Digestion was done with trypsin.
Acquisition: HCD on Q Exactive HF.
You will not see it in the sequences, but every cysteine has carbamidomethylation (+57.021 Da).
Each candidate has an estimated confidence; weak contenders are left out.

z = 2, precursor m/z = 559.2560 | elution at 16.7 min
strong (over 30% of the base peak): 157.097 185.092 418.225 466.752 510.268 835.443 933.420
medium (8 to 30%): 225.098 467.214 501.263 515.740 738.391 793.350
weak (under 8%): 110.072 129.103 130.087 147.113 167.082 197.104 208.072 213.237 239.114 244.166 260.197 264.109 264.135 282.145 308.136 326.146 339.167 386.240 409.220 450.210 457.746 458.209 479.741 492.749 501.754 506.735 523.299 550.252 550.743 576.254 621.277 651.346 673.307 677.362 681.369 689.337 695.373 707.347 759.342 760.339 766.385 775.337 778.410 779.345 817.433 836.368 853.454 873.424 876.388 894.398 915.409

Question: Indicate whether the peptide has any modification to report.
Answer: Reportable modification: yes; phosphorylation on S9.

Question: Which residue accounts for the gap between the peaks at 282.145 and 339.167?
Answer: Spacing 57.022 -> glycine (G), residue mass 57.021.

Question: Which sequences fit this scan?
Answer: SPPGGTHGS[+79.9663]LK, 0.95 / SPPGGT[+79.9663]HGSLK, 0.05

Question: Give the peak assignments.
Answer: 147.113: y1, 260.197: y2, 621.277: y5, 779.345: y7, 836.368: y8, 933.420: y9, 467.214: y9++, 515.740: y10++, 185.092: b2, 282.145: b3, 339.167: b4, 129.103: y1-H2O, 130.087: y1-NH3, 386.240: y4-H3PO4, 523.299: y5-H3PO4, 681.369: y7-H3PO4, 738.391: y8-H3PO4, 835.443: y9-H3PO4, 915.409: y9-H2O, 418.225: y9-H3PO4++, 458.209: y9-H2O++, 466.752: y10-H3PO4++, 506.735: y10-H2O++, 167.082: b2-H2O, 264.135: b3-H2O, 673.307: b8-H2O, 760.339: b9-H3PO4, 873.424: b10-H3PO4, 157.097: a2, 510.268: prec-H3PO4++, 550.252: prec-H2O++, 550.743: prec-NH3++, 239.114: int TH, 450.210: int PGGTH, 110.072: immonium H

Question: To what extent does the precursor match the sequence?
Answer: Compared with the calculated m/z (559.2555), the error amounts to +0.9 ppm.

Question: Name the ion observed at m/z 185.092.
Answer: Assignment for m/z 185.092: b2, i.e. the first 2 residues (SP), charge 1+.